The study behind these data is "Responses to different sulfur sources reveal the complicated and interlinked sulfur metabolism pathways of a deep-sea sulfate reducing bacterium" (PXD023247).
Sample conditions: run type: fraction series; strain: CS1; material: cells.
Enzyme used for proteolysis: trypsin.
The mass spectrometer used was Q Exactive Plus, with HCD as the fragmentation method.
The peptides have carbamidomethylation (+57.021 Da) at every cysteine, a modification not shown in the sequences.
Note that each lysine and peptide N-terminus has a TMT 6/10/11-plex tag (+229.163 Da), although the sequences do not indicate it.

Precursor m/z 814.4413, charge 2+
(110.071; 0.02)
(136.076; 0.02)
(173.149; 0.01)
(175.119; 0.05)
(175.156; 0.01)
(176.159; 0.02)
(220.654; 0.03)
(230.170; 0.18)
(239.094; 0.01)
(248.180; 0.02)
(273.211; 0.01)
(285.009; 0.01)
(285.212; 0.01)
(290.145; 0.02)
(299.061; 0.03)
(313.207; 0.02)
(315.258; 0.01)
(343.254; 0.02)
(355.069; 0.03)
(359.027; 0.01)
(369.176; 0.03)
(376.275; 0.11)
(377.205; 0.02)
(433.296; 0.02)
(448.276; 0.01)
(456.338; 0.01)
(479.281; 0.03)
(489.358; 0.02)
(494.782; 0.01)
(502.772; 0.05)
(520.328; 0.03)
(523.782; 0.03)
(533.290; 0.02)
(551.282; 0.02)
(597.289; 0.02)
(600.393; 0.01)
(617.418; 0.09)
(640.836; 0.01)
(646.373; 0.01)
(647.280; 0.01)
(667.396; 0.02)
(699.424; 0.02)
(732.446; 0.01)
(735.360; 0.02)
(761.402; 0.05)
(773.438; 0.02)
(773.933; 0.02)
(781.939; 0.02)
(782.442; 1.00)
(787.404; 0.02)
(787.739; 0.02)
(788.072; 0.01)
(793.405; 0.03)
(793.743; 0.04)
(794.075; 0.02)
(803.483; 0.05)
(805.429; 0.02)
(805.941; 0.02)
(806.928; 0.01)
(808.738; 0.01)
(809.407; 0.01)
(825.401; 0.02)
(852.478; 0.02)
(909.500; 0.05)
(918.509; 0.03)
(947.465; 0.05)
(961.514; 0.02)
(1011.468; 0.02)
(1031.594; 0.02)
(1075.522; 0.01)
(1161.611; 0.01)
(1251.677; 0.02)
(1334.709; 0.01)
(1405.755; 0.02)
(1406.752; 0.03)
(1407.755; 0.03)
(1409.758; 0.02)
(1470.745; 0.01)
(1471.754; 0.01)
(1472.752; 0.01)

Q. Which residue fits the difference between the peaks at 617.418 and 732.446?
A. The gap comes to 115.028. The residue that fits is aspartate (D), residue mass 115.027.

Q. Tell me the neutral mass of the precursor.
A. 1626.868 Da, the result of (m/z minus 1.00728) times 2.

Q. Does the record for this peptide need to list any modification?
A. Yes, list oxidation on M1.

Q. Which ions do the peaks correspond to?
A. 782.442 [prec-CH4SO^2], 230.170 [cleaved tag], 376.275 [y1], 617.418 [y3], 803.483 [y5], 947.465 [b7-CH4SO], 761.402 [b5-CH4SO], 918.509 [y6], 377.205 [b1], 136.076 [imm Y], 825.401 [b5], 489.358 [y2], 1251.677 [y9], 597.289 [b3], 1011.468 [b7], 805.429 [prec-H2O^2], 1031.594 [y7], 533.290 [b3-CH4SO], 646.373 [b4-CH4SO], 1075.522 [b8-CH4SO], 600.393 [y3-NH3], 732.446 [y4]

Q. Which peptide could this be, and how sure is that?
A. {"M[+15.9949]GYIDADQLK": "firm, 99%"}

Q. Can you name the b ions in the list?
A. b1, b3, b5 and b7.

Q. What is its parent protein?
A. Glucose-1-phosphate thymidylyltransferase (rfbA, A0A6P1ZM82), residues 258 to 267.

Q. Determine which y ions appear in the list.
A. y1, y2, y3, y4, y5, y6, y7 and y9.

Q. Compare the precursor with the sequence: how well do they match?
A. The theoretical value, m/z 814.4419, yields a relative error of -0.8 ppm.